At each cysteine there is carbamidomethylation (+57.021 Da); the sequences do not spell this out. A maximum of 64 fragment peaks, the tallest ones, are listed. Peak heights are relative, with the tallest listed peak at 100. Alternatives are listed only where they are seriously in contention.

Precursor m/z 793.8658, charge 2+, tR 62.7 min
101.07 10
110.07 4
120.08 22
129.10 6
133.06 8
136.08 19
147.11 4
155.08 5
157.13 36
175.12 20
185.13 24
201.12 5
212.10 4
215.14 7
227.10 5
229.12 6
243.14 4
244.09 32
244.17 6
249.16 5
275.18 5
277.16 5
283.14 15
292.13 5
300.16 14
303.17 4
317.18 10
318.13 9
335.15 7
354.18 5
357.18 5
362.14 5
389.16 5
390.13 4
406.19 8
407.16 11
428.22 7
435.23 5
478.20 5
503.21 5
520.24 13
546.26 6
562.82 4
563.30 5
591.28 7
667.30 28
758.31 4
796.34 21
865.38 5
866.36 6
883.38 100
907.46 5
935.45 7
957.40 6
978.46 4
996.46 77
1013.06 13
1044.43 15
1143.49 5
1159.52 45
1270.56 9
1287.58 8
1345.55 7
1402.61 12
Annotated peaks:
y1: 175.12
y2: 335.15
y3: 406.19
y4: 520.24
y5: 667.30
y6: 796.34
y7: 883.38
y8: 996.46
y9: 1159.52
y10: 1287.58
y11: 1402.61
b2: 185.13
b3: 300.16
b4: 428.22
b5: 591.28
y2-NH3: 318.13
y3-NH3: 389.16
y4-NH3: 503.21
y8-H2O: 978.46
y10-NH3: 1270.56
a2: 157.13
LS internal: 201.12
LD internal: 229.12
DQ internal: 244.09
YL-CO internal: 249.16
YL internal: 277.16
QY internal: 292.13
LDQ internal: 357.18
DQY internal: 407.16
SEFN internal: 478.20
immonium Q: 101.07
immonium F: 120.08
immonium Y: 136.08
Putative peptide: ALDQYLSEFNACR
Reliability: 99%
Mods: only the fixed ones; Elemental formula: C68H103N19O23S; Explained intensity: 75%; Bond coverage: 11 of 12; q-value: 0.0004; Protein match: Complement component C8 alpha chain isoform X1 (C8A, A0A6J2BC92); Taxon: Zalophus californianus; Order not fixed by the main ion series: A1-L2

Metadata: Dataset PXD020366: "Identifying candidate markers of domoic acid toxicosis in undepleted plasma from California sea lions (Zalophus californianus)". Sample organism: Zalophus californianus. Experimental condition: material: plasma, undepleted. Digestion: trypsin. Measurements were performed with Orbitrap Fusion Lumos as the instrument.